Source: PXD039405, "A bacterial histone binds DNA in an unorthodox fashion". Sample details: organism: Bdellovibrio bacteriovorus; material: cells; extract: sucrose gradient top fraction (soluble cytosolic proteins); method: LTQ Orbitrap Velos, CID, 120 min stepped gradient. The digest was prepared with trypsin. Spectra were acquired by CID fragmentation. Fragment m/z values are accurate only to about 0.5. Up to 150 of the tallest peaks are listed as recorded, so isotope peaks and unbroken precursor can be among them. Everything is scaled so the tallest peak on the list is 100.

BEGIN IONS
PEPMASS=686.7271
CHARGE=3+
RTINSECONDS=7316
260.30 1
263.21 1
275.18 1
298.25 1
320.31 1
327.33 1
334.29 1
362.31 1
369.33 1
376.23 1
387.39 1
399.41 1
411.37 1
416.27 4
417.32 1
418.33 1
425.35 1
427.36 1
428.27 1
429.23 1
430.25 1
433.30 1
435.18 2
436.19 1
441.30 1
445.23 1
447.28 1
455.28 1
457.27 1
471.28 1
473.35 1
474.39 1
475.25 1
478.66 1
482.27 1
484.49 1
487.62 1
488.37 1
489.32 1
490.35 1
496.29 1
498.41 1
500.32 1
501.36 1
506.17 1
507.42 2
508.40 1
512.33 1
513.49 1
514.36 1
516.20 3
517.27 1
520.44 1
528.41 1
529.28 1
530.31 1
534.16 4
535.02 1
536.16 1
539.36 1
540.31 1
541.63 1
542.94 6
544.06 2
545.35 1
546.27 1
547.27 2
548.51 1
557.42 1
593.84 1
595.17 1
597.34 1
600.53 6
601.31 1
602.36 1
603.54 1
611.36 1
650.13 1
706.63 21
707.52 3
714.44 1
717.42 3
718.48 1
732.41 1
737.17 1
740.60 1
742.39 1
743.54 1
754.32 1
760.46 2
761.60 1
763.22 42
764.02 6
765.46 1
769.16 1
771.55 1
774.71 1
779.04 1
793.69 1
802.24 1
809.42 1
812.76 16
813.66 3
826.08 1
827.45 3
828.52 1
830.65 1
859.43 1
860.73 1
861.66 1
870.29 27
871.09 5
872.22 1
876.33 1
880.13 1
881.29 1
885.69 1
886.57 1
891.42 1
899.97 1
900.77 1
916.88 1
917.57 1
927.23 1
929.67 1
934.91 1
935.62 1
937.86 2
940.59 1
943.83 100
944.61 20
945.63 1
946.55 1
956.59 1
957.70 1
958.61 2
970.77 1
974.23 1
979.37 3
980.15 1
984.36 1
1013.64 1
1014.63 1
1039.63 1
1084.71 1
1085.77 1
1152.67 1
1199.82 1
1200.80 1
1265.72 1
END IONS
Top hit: TAFDVILVDAGANK[+57.0215]INVIK (confidence 55%) or TAFDVILVDAGANKINVIK[+57.0215] (confidence 10%)
Too few site-determining ions to place the modification firmly.
Measured neutral mass: 2057.159 Da
Fragment assignments (first sequence):
b4: 435.18
b4+i: 436.19
y9^2: 507.42
b5-H2O: 516.20
b5-H2O+i: 517.27
b5: 534.16
b5+i: 535.02
y11^2: 600.53
y13^2: 706.63
y14^2: 763.22
y15^2: 812.76
y16^2: 870.29
y17^2: 943.83
y18^2: 979.37